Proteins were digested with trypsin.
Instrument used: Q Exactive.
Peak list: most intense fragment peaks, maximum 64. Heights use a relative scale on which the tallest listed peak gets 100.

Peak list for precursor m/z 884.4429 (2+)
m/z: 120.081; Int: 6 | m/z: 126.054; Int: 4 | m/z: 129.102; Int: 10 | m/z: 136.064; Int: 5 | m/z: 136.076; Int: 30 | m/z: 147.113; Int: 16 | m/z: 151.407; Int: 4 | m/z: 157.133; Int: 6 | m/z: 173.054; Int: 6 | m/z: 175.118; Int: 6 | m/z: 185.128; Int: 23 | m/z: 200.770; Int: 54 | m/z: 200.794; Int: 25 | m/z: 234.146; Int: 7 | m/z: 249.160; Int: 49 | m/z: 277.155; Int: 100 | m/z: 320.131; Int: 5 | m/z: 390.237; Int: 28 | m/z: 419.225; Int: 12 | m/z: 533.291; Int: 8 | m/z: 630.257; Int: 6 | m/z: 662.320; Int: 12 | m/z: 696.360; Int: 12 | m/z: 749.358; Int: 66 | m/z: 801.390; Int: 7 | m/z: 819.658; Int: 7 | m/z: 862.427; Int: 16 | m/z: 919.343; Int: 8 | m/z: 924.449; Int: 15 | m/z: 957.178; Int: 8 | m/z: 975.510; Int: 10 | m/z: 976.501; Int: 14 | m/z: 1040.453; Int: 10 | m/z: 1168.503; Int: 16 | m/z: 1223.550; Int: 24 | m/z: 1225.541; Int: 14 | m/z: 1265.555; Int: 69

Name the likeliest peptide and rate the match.
YLILPNNEDYGEISK (secure)

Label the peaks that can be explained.
  129.102 y1-H2O
  136.076 Y immonium
  147.113 y1
  234.146 y2
  249.160 a2
  277.155 b2
  390.237 b3
  533.291 y5
  696.360 y6
  1168.503 y10
  1265.555 y11

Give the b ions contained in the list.
b2 and b3.

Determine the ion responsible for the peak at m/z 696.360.
At m/z 696.360 the ion is y6, which denotes the last 6 residues (YGEISK), charge 1+.

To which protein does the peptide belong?
Uncharacterized protein LOC410829 isoform X1 (LOC410829, A0A7M7MWZ2), residues 210 to 224.

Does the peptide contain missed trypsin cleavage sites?
It has none.